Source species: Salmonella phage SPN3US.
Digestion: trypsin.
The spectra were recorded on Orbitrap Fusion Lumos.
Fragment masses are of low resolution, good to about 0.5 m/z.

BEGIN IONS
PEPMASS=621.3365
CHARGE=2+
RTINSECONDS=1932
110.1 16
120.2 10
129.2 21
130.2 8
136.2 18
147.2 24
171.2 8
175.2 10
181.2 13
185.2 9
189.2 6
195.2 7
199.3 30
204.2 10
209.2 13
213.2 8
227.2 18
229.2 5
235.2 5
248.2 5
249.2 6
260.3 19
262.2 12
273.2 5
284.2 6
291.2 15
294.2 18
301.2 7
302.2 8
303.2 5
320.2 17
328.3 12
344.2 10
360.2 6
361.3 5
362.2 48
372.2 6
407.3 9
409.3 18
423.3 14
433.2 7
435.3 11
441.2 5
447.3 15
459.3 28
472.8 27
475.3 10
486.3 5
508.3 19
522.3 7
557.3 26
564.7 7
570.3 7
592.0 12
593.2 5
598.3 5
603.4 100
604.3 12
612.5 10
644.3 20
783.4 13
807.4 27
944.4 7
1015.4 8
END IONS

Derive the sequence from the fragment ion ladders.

The 2+ precursor ion, m/z 621.3365, has neutral mass 1240.658 Da.

y ions in order from the C-terminus, measured from water plus a proton (19.018):
y1 147.2: +128.2 = K/Q
y2 204.2: +57.0 = G
y3 291.2: +87.0 = S
y4 362.2: +71.0 = A
y5 459.3: +97.1 = P
y7 644.3: +185.0 = possibly A + N, or G + K/Q (order not shown)
y8 807.4: +163.1 = Y
y9 944.4: +137.0 = H
y10 1015.4: +71.0 = A
How far from the last y ion to MH+? 226.3 = possibly E + P, or L/I + L/I (order not shown)

Reading the b ions from the N-terminus, with a proton (1.007) as the start:
b2 227.2: +226.2 = possibly E + P, or L/I + L/I (order not shown)
b4 435.3: +208.1 = possibly A + H (order not shown)
b5 598.3: +163.0 = Y
b7 783.4: +185.1 = possibly A + N, or G + K/Q (order not shown)

The steps fix <226.2>AHY<185.1>PASG(K/Q), where a mass stands for residues that they leave open.

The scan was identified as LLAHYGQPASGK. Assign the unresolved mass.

226.2 = LL (calculated 226.168)
185.1 = GQ (calculated 185.080)
The peptide's calculated mass is 1240.656 Da.

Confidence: confident
Annotation: y4 (362.2), a2 (199.3), y5 (459.3), y8 (807.4), y9²⁺ (472.8), y1 (147.2), y1-H2O (129.2), y7 (644.3), y10²⁺ (508.3), y6²⁺ (294.2), b2 (227.2), Imm-Y (136.2), Imm-H (110.1), y3 (291.2), b7 (783.4), b2-H2O (209.2), b6²⁺ (328.3), b4 (435.3), y2 (204.2), p-H2O²⁺ (612.5), y4-H2O (344.2), a4 (407.3), y10 (1015.4), y9 (944.4), y5-H2O (441.2), y3-H2O (273.2), b5 (598.3)